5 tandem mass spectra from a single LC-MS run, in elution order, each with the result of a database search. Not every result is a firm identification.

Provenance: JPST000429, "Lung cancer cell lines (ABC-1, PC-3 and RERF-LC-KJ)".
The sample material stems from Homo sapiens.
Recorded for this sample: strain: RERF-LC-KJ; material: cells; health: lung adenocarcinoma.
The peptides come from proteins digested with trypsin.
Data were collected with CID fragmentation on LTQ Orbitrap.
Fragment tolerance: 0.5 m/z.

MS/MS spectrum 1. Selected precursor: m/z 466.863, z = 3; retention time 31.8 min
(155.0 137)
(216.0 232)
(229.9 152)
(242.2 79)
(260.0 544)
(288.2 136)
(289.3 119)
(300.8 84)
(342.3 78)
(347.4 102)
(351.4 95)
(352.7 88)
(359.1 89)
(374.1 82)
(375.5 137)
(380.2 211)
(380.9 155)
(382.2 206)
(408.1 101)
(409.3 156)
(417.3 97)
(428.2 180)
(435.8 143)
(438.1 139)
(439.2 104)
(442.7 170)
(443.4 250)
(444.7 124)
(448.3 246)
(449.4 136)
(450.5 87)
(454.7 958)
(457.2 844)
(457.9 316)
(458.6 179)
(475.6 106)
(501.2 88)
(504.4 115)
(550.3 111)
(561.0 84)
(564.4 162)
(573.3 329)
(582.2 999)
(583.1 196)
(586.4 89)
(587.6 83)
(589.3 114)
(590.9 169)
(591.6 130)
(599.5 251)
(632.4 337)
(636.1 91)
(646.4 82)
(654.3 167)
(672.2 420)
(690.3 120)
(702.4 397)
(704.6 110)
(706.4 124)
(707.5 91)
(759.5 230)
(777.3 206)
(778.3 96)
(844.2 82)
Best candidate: unassigned
Precursor neutral mass: 1397.567 Da

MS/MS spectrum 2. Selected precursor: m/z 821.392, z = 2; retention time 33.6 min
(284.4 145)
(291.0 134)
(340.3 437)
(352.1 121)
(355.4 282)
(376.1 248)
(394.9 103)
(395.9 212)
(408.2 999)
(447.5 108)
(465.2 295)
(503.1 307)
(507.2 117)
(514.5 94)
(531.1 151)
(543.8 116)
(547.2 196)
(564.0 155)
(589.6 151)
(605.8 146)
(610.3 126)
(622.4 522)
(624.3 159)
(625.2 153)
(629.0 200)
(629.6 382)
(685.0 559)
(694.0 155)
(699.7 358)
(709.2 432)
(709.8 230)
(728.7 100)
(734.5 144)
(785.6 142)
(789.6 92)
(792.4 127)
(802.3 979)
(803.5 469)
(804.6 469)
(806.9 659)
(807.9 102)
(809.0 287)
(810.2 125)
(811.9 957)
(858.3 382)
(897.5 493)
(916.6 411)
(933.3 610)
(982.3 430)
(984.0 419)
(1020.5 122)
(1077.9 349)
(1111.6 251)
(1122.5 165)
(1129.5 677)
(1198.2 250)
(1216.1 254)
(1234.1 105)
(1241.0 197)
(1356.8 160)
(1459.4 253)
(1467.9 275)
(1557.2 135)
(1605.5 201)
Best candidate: SSVQEEC[+71.0371]VSTISSSK
Assignment confidence: fairly confident, 90%
Protein: tRNA methyltransferase 10 homolog C (TRMT10C, Q7L0Y3)
Organism: Homo sapiens
Precursor neutral mass: 1640.769 Da
Peak identities: 355.4 y(7)++, 395.9 y(8)-H2O++, 408.2 y(4), 531.1 b(5), 622.4 y(6), 685.0 y(12)++, 709.2 y(7), 734.5 y(13)++, 933.3 b(8), 982.3 y(9), 1020.5 b(9), 1111.6 y(10), 1467.9 y(13)

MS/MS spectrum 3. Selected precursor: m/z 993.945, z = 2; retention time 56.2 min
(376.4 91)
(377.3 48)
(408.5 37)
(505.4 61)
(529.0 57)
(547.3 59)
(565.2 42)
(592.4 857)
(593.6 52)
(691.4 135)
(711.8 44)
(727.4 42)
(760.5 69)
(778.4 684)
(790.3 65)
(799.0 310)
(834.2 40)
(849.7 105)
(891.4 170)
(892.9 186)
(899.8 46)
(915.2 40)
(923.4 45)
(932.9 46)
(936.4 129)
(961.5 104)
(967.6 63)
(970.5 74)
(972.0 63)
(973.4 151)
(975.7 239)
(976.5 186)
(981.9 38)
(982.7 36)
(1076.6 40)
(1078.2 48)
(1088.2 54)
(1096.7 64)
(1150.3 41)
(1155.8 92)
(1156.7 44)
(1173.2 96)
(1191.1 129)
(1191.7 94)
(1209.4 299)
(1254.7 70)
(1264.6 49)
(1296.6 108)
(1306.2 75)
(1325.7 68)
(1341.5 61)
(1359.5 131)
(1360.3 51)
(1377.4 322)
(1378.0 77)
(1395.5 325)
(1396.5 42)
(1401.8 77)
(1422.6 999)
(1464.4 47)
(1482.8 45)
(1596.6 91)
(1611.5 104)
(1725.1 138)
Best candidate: DSSTC[+71.0371]PGDYVLSVSENSR
Assignment confidence: fairly confident, 90%
Protein: Crk-like protein (CRKL, P46109)
Organism: Homo sapiens
Precursor neutral mass: 1985.875 Da
Peak identities: 376.4 y(3), 505.4 y(4), 547.3 b(5)-H2O, 565.2 b(5), 592.4 y(5), 593.6 y(5) iso1, 691.4 y(6), 711.8 y(13)++, 778.4 y(7), 799.0 y(14)++, 834.2 b(8), 849.7 y(15)++, 891.4 y(8), 892.9 y(16)++, 936.4 y(17)++, 973.4 y(9)-NH3, 1209.4 b(11), 1296.6 b(12), 1325.7 y(12), 1377.4 b(13)-H2O, 1395.5 b(13), 1396.5 b(13) iso1, 1422.6 y(13), 1482.8 b(14), 1596.6 y(14), 1611.5 b(15)

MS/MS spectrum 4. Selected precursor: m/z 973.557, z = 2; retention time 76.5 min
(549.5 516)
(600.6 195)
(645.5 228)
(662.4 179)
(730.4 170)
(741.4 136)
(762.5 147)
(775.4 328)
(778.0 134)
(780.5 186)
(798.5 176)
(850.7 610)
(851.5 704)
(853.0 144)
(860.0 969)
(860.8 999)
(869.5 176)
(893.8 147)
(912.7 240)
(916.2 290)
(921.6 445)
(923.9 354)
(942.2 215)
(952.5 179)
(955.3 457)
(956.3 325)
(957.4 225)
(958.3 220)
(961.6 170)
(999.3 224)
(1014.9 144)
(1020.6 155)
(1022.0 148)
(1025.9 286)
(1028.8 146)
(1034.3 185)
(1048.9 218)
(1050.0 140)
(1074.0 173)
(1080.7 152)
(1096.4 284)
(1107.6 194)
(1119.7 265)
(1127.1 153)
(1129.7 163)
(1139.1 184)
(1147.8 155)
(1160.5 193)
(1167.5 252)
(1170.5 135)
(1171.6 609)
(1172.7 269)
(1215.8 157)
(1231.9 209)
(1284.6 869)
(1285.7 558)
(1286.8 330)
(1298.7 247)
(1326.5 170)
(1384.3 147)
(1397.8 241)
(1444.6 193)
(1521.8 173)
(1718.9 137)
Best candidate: VQPTHVIHLAAMVGGLFR
Assignment confidence: fairly confident, 90%
Intensity explained: 41%
Bonds covered: 10 of 17
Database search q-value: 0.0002
Protein: GDP-L-fucose synthase (GFUS, Q13630)
Organism: Homo sapiens
Precursor neutral mass: 1945.099 Da
Order not fixed by the main ion series: P3-V6, G14-R18
Peak identities: 549.5 y(5), 645.5 b(6)-NH3, 662.4 b(6), 762.5 y(7)-NH3, 775.4 b(7), 850.7 y(8), 860.0 y(16)++, 912.7 b(8), 921.6 y(9), 923.9 y(17)++, 1167.5 b(11), 1171.6 y(11), 1172.7 y(11) iso1, 1284.6 y(12), 1285.7 y(12) iso1, 1298.7 b(12), 1397.8 b(13), 1718.9 y(16)

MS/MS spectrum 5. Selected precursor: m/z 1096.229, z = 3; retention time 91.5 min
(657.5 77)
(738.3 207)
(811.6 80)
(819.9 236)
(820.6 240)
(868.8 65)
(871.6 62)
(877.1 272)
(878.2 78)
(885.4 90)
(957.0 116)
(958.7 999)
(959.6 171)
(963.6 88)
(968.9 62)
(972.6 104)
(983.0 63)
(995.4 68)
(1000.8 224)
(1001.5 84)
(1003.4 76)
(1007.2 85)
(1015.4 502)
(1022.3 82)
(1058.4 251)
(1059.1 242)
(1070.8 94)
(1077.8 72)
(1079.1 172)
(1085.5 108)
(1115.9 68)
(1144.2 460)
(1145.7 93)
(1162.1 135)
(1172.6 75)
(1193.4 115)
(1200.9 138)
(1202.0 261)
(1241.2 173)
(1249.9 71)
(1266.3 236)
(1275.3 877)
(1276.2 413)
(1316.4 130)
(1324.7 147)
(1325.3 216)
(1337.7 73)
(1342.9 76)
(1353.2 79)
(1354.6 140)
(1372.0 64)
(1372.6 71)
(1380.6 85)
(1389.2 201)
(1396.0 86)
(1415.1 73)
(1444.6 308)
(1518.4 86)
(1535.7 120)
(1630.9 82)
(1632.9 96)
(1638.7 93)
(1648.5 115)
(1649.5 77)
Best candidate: unassigned
Precursor neutral mass: 3285.665 Da